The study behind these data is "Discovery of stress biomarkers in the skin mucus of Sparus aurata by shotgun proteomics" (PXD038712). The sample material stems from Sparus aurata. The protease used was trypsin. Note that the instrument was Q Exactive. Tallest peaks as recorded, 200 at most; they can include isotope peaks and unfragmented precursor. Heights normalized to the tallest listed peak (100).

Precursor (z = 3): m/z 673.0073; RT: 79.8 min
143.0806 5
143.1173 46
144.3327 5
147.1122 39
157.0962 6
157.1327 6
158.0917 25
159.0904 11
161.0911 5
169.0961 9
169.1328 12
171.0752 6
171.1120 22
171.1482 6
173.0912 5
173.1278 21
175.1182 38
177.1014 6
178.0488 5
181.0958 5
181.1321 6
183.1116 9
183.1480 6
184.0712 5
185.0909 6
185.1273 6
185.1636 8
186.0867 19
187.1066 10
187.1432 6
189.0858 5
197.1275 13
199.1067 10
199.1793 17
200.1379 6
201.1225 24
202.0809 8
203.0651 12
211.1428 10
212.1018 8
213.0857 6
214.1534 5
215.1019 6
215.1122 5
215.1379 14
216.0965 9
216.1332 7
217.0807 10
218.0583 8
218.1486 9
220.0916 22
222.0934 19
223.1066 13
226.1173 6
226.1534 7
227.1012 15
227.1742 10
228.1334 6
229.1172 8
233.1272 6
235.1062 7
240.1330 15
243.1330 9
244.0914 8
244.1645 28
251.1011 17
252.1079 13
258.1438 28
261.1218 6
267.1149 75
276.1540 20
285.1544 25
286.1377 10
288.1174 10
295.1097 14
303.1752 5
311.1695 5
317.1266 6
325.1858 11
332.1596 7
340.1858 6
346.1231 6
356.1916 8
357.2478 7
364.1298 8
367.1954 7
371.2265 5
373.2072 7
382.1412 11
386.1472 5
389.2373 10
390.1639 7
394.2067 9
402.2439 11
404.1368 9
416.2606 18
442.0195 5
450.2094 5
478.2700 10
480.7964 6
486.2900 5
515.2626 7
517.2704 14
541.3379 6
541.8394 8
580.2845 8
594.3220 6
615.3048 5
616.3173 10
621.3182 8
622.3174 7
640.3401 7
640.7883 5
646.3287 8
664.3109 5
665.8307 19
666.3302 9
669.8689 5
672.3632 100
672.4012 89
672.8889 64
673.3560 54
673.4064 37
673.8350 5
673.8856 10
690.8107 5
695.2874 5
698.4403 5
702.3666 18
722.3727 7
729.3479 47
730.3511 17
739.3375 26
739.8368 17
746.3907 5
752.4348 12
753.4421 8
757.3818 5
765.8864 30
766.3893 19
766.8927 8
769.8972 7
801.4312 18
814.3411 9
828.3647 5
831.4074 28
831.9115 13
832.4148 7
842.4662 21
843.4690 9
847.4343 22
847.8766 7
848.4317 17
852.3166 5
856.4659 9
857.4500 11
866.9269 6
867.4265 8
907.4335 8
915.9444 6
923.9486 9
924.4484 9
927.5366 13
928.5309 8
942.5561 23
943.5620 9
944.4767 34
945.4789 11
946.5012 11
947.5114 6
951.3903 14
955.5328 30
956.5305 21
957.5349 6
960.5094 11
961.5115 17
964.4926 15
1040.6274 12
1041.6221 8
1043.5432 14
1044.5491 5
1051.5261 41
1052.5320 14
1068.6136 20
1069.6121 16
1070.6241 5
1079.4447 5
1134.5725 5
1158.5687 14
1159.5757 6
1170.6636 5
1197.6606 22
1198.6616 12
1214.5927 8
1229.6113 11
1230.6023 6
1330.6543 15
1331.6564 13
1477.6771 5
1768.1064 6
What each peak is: a(2) (143.1173); y(1)-17 (158.0917); b(2) (171.1120); y(1) (175.1182); b(3) (285.1544); internal-ADV (286.1377); internal-TAD (288.1174); y(2) (303.1752); internal-NAM (317.1266); internal-MSI (332.1596); b(4) (356.1916); internal-SITA (373.2072); y(3) (402.2439); y(4) (517.2704); y(11)^2 (615.3048); y(12)^2 (665.8307); y(12)^2 M+1 (666.3302); y(13)^2 (722.3727); y(6) (729.3479); y(6) M+1 (730.3511); y(14)-17^2 (757.3818); y(14)^2 (765.8864); y(14)^2 M+1 (766.3893); y(14)^2 M+2 (766.8927); y(15)^2 (831.4074); y(15)^2 M+1 (831.9115); y(15)^2 M+2 (832.4148); y(7) (857.4500); y(16)^2 (866.9269); y(16)^2 M+1 (867.4265); y(17)^2 (923.9486); y(17)^2 M+1 (924.4484); y(8) (944.4767); y(8) M+1 (945.4789); y(9) (1043.5432); y(9) M+1 (1044.5491); y(10) (1158.5687); y(10) M+1 (1159.5757); y(11) (1229.6113); y(12) (1330.6543); y(12) M+1 (1331.6564)
What it could be:
- GINAMSITADVSKPDDVQR (near certain)
PTMs: none
Calculated mass: 2015.9946 Da
Matched intensity: 24%
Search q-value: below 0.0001
Protein: D-arabinitol 2-dehydrogenase [ribulose-forming] (zgc:113054, A0A671XF61)
Taxon: Sparus aurata
Neutral mass: 2016.000 Da